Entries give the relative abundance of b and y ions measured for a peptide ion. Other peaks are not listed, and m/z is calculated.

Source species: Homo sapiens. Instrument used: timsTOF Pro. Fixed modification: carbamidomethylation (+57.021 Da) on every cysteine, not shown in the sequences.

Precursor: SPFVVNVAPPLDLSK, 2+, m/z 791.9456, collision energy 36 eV
332.160|71% <b3>
431.229|70% <b4>
530.297|99% <b5>
644.340|90% <b6>
672.393|39% <y6>
743.409|21% <b7>
769.445|46% <y7>
814.446|74% <b8>
840.483|51% <y8>
939.551|100% <y9>
1053.594|70% <y10>
1152.662|62% <y11>

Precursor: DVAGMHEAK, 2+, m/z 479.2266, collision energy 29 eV
347.193|35% <y3>
484.251|100% <y4>
611.261|63% <b6>
615.292|49% <y5>
672.313|95% <y6>
740.303|6% <b7>
743.350|87% <y7>
842.419|63% <y8>

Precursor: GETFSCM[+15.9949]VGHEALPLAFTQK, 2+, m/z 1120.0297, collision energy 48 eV
288.119|40% <b3>
376.219|90% <y3>
522.219|65% <b5>
523.287|100% <y4>
594.325|8% <y5>
804.461|80% <y7>
928.354|38% <b8>
988.583|43% <y9>
1435.598|52% <b13>

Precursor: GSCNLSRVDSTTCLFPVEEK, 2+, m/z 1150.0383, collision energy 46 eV
405.198|100% <y3>
504.266|95% <y4>
532.218|84% <b5>
601.319|96% <y5>
619.250|86% <b6>
748.388|83% <y6>
861.472|66% <y7>
874.420|100% <b8>
1021.502|60% <y8>
1425.657|50% <y12>

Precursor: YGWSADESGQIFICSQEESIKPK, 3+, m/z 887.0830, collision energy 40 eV
372.261|39% <y3>
407.171|38% <b3>
485.345|23% <y4>
494.203|32% <b4>
565.241|27% <b5>
572.377|40% <y5>
659.837|36% <y11++>
680.267|36% <b6>
701.419|32% <y6>
733.371|42% <y12++>
789.913|43% <y13++>
809.310|21% <b7>
830.462|44% <y7>
882.453|47% <y15++>
896.342|12% <b8>
925.969|38% <y16++>
953.364|21% <b9>
958.520|100% <y8>
990.491|38% <y17++>
1045.552|16% <y9>
1048.004|49% <y18++>
1081.422|13% <b10>
1083.523|33% <y19++>
1127.039|52% <y20++>
1194.506|31% <b11>
1205.583|34% <y10>
1248.589|23% <y22++>
1318.667|35% <y11>
1341.575|22% <b12>
1454.659|22% <b13>
1465.736|26% <y12>
1578.820|38% <y13>

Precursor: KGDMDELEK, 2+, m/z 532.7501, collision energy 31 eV
276.155|56% <y2>
389.239|63% <y3>
432.191|63% <b4>
518.282|74% <y4>
547.218|78% <b5>
676.261|100% <b6>
764.349|87% <y6>
789.345|48% <b7>
879.376|64% <y7>
918.387|31% <b8>
936.398|55% <y8>

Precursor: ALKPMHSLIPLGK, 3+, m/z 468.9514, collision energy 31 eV
317.218|47% <y3>
383.207|27% <b7++>
410.276|39% <b4>
414.271|100% <y4>
432.769|65% <y8++>
527.355|27% <y5>
546.815|68% <y10++>
640.439|21% <y6>
727.471|9% <y7>
765.408|22% <b7>
878.492|26% <b8>
991.576|32% <b9>

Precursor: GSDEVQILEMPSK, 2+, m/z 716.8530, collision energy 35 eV
260.088|90% <b3>
331.198|100% <y3>
389.130|45% <b4>
462.238|32% <y4>
488.199|66% <b5>
704.365|64% <y6>
729.341|72% <b7>
817.449|46% <y7>
842.425|57% <b8>
945.507|83% <y8>
1044.576|60% <y9>

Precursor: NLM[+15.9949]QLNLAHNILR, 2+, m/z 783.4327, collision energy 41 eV
375.170|45% <b3>
401.287|37% <y3>
503.228|29% <b4>
515.330|51% <y4>
616.312|99% <b5>
652.389|48% <y5>
723.426|81% <y6>
730.355|21% <b6>
836.510|100% <y7>
843.439|32% <b7>
950.553|62% <y8>
1051.535|23% <b9>
1063.637|22% <y9>
1191.696|38% <y10>
1338.731|28% <y11>

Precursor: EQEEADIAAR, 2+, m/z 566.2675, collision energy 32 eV
317.193|47% <y3>
387.151|58% <b3>
430.277|55% <y4>
545.304|83% <y5>
616.341|72% <y6>
745.384|63% <y7>
874.427|100% <y8>

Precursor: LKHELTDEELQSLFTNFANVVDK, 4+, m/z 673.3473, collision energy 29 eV
483.748|85% <b8++>
574.320|32% <y5>
577.796|48% <y10++>
604.812|21% <b10++>
645.357|40% <y6>
668.841|48% <b11++>
712.357|100% <b12++>
768.899|72% <b13++>
792.425|40% <y7>
837.446|71% <b7>
842.433|55% <b14++>
906.468|53% <y8>
949.978|49% <b16++>
1007.516|24% <y9>
1154.584|52% <y10>

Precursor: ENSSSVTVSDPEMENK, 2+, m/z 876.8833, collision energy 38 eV
331.125|69% <b3>
505.189|55% <b5>
604.257|76% <b6>
705.305|9% <b7>
747.334|86% <y6>
862.361|53% <y7>
891.405|72% <b9>
949.393|100% <y8>
1048.462|55% <y9>
1149.509|55% <y10>
1248.578|49% <y11>